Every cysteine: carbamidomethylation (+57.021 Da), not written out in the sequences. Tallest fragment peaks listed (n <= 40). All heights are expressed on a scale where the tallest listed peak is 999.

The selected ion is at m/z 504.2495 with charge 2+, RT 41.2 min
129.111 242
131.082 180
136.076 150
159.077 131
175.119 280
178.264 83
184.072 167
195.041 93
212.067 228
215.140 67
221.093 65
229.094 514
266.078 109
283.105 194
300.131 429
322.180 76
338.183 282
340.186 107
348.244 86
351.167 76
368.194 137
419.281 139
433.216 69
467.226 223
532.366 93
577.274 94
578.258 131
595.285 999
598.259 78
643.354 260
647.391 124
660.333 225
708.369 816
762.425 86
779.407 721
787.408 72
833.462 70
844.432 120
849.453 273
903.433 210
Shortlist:
#1 NNAIQEYR [firm]
Modified residues: none
Molecular formula: C42H66N14O15
Precursor mass error: +1.2 ppm
Explained intensity: 60%
Bonds covered: 6 of 7
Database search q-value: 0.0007
Protein: Pilus assembly protein (cpaD, Q2KDQ6)
Protein's organism: Rhizobium etli
Neutral mass: 1006.484 Da
Order taken from the database: none
Peak assignments: y1 = 175.12; y2 = 338.18; y3 = 467.23; y4 = 595.29; y5 = 708.37; y6 = 779.41; b2 = 229.09; b3 = 300.13; y4-H2O = 577.27; y4-NH3 = 578.26; b2-NH3 = 212.07; b3-NH3 = 283.11; Y immonium = 136.08

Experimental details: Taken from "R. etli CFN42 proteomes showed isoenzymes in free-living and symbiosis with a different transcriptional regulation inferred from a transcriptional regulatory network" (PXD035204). The sample was obtained from Rhizobium etli CFN 42. Protease: trypsin. Mass spectrometer LTQ, fragmentation HCD.